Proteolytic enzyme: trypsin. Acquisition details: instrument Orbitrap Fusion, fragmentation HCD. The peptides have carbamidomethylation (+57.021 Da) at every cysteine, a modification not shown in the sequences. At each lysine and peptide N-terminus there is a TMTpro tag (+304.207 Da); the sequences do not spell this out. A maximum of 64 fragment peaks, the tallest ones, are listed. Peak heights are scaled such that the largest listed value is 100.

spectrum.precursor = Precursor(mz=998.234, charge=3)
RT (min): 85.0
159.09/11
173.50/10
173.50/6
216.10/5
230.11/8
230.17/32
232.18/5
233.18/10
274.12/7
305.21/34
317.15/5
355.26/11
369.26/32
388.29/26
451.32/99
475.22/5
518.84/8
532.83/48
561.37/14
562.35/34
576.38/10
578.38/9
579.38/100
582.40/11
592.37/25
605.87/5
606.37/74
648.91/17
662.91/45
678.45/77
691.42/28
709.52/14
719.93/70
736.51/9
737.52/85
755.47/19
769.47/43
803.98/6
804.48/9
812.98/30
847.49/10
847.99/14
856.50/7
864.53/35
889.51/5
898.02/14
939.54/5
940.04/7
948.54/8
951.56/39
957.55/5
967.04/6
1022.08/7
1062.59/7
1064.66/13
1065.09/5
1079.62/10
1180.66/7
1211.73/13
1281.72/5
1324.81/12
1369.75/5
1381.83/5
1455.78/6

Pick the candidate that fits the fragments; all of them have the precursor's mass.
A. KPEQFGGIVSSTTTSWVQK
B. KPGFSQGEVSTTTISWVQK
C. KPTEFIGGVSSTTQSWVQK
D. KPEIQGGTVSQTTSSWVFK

Option C: KPTEFIGGVSSTTQSWVQK. Totals of matched b and y ions: 8 for A, 10 for B, 25 for C and 3 for D.

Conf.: confident, 99%
Peak assignments:
579.38 → y2
451.32 → y1
737.52 → b1
678.45 → y3
606.37 → b5(2+)
719.93 → b8(2+)
532.83 → b4(2+)
662.91 → b6(2+)
769.47 → b9(2+)
951.56 → y5
864.53 → y4
305.21 → cleaved tag
562.35 → y2-17
369.26 → b1(2+)
812.98 → b10(2+)
691.42 → b7(2+)
709.52 → a1
561.37 → y2-18
898.02 → b12-18(2+)
1064.66 → b4
1211.73 → b5
1324.81 → b6
159.09 → Imm-W
847.49 → y4-17
1079.62 → y6
804.48 → b10-18(2+) isotope
948.54 → b13-18(2+)
230.11 → internal TQ
1062.59 → y6-17
1180.66 → y7
856.50 → b11(2+)
274.12 → internal SW
1455.78 → y10
803.98 → b10-18(2+)
216.10 → internal QS
957.55 → b13(2+)
1281.72 → y8
475.22 → internal PTEF
1065.09 → b15(2+)
1381.83 → b7
317.15 → internal TQS